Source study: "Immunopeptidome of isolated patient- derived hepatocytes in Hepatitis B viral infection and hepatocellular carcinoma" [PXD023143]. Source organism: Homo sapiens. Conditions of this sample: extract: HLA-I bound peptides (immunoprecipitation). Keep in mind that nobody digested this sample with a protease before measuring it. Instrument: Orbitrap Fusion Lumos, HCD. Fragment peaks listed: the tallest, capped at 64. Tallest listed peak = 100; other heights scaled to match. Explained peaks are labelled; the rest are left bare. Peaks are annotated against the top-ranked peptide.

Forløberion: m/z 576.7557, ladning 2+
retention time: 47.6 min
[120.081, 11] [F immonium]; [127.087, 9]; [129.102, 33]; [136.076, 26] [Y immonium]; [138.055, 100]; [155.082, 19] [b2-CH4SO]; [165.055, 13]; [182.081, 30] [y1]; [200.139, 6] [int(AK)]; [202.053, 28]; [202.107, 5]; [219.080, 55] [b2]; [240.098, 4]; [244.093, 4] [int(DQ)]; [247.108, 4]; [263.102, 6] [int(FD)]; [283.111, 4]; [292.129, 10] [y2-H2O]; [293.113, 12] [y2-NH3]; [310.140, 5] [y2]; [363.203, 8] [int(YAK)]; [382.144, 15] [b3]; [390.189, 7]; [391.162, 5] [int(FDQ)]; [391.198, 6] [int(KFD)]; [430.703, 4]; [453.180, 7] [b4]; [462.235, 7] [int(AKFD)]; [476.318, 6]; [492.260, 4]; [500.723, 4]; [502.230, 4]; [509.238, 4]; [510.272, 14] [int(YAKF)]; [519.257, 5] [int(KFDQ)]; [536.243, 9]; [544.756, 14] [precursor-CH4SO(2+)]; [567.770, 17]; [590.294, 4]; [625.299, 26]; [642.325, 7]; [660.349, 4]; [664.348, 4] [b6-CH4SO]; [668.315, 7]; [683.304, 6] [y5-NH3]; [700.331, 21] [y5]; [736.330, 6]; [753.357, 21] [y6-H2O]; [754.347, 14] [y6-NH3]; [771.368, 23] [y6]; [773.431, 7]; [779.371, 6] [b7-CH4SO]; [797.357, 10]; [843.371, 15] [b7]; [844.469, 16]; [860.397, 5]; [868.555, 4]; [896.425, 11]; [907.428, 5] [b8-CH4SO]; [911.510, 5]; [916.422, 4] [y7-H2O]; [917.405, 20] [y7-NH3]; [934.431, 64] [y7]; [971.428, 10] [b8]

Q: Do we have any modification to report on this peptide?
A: Yes. What should be reported: oxidation on M2.

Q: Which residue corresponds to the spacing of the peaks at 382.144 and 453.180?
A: The observed gap, 71.036, agrees with the residue mass of alanine (A), 71.037.

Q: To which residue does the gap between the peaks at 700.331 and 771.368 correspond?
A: Difference 71.037, in line with alanine (A) (residue mass 71.037).

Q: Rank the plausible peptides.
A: AM(+15.99)YAKFDQY
Certainty: 99%
Not ruled out: none